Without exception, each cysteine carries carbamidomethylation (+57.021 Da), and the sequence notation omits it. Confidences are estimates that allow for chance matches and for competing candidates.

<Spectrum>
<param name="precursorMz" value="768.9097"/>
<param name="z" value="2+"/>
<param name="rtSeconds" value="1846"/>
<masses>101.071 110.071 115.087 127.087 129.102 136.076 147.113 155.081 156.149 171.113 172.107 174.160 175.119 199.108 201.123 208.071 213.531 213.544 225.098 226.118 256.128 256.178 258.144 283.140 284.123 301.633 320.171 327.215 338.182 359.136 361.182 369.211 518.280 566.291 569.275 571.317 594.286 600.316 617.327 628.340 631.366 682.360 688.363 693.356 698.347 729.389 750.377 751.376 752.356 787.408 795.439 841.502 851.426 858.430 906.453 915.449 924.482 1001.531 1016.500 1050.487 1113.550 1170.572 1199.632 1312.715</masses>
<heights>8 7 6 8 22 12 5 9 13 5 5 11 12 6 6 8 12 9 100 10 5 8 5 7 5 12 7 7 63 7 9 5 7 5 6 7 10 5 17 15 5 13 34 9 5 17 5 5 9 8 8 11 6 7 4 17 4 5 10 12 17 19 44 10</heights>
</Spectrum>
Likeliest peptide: SHLPTCPLIIEEK - 99%
PTMs: only the fixed ones; Elemental formula: C68H113N17O21S; Monoisotopic mass: 1535.8018 Da; Precursor error: +2.0 ppm; Observed mass: 1535.805 Da; Stretches of unproven order: S1-H2, P4-T5, P7-L8, I10-E12
Peak labels: 225.098 (b2), 338.182 (b3), 1199.632 (y10), 129.102 (y1-H2O), 682.360 (int. PTCPLI), 841.502 (y7), 1312.715 (y11), 110.071 (immonium H), 320.171 (b3-H2O), 518.280 (y4), 359.136 (int. PTC), 569.275 (int. PTCPL), 147.113 (y1), 1001.531 (y8), 600.316 (y10^2+), 258.144 (y2-H2O), 631.366 (y5), 906.453 (b8)

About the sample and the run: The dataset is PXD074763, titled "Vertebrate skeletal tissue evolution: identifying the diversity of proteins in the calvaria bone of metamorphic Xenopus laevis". Organism: Xenopus laevis. Sample details: material: calvaria bone (frontoparietal); time: stage NF60 (metamorphic tadpole). Digestion: trypsin. Fragmentation: HCD; instrument: Q Exactive HF-X.